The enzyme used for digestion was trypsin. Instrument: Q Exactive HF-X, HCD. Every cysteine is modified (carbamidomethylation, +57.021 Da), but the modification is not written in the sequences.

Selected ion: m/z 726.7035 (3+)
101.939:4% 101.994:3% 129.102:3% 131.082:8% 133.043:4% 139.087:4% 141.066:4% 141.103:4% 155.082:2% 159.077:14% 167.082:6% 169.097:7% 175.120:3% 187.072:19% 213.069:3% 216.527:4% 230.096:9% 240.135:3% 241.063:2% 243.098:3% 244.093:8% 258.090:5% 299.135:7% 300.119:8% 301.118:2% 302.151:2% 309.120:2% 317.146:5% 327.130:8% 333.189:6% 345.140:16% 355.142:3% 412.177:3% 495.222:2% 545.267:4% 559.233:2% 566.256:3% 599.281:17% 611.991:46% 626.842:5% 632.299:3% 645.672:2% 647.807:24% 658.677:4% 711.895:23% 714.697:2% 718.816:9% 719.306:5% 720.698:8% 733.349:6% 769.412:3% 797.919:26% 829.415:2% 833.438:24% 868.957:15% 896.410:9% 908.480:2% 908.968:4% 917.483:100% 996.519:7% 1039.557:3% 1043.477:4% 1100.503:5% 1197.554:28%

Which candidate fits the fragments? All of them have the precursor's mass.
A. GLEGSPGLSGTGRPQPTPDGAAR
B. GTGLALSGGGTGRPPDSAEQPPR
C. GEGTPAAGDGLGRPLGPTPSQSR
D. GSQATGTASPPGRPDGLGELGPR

GEGTPAAGDGLGRPLGPTPSQSR, choice C. The b and y ion matches total 1 for A, 2 for B, 14 for C and 1 for D.

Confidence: almost certain, 99%
Peak annotations:
  141.103 int. PA-CO
  155.082 int. GP
  159.077 a2
  169.097 int. PA
  175.120 y1
  187.072 b2
  240.135 int. PAA
  244.093 b3
  317.146 a4
  327.130 b4-H2O
  345.140 b4
  495.222 b6-H2O
  566.256 b7-H2O
  626.842 y12++
  645.672 y20+++
  711.895 y14++
  720.698 prec-H2O+++
  769.412 y15++
  797.919 y16++
  829.415 y8
  833.438 y17++
  868.957 y18++
  908.480 y19-H2O++
  908.968 y19-NH3++
  917.483 y19++
  996.519 y21++
  1039.557 y10